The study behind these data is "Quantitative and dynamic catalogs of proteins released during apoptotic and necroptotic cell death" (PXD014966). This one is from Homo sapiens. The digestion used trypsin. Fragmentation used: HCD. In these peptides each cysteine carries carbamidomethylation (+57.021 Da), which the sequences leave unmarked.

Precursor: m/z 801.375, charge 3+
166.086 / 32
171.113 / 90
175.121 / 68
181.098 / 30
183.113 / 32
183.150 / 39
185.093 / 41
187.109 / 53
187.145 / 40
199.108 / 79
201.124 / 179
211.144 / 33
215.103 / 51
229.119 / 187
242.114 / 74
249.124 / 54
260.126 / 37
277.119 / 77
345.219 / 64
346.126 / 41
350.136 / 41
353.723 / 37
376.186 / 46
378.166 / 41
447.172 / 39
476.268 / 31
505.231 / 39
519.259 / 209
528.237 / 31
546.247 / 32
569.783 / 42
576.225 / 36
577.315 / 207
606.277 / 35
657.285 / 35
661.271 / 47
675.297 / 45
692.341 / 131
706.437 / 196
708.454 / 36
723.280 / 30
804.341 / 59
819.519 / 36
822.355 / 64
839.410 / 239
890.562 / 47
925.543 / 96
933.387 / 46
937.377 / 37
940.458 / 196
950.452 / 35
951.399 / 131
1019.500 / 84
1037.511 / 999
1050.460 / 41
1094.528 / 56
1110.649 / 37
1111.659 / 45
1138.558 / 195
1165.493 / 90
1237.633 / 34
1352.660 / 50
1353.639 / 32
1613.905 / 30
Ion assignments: y1 +R = 175.121; y4 +MGL = 476.268; y5 +T = 577.315; y6 +D = 692.341; y7 +F = 839.410; y8 +T = 940.458; y9 +P = 1037.511; y9 2+ = 519.259; y10 +T = 1138.558; y10 2+ = 569.783; y11 +V = 1237.633; y12 +D = 1352.660; b2 +VE = 229.119; b3 +F = 376.186; b4 +E = 505.231; b5 +T = 606.277; b7 +SE = 822.355; b8 +E = 951.399; b9 +V = 1050.460; b10 +D = 1165.493; y9-H2O = 1019.500; b6-H2O = 675.297; b7-H2O = 804.341; b8-H2O = 933.387; a2 = 201.124; internal-GL = 171.113; internal-TP-H2O = 181.098; internal-VD-CO = 187.109; internal-TP = 199.108; internal-VD = 215.103; internal-TF = 249.124; internal-EF = 277.119; internal-SEE = 346.126; internal-FET = 378.166; internal-ETSE = 447.172
Possible peptides:
1. VEFETSEEVDVTPTFDTMGLR (confidence 99%)
PTMs: none | Theoretical neutral mass: 2401.0995 Da | Source protein: Eukaryotic initiation factor 4A-III (EIF4A3, P38919) | Protein's organism: Homo sapiens | Precursor neutral mass: 2401.103 Da | Stretches of unproven order: V1-E2, S6-E7, M18-L20
Likely co-fragmented peptide: TTGIVM(+15.99)DSGDGVTHTVPIYEGYALPHAILR/4 at m/z 800.66, with b3 = 260.126; y6 = 706.437; y7 = 819.519; y8 = 890.562; y10 = 1110.649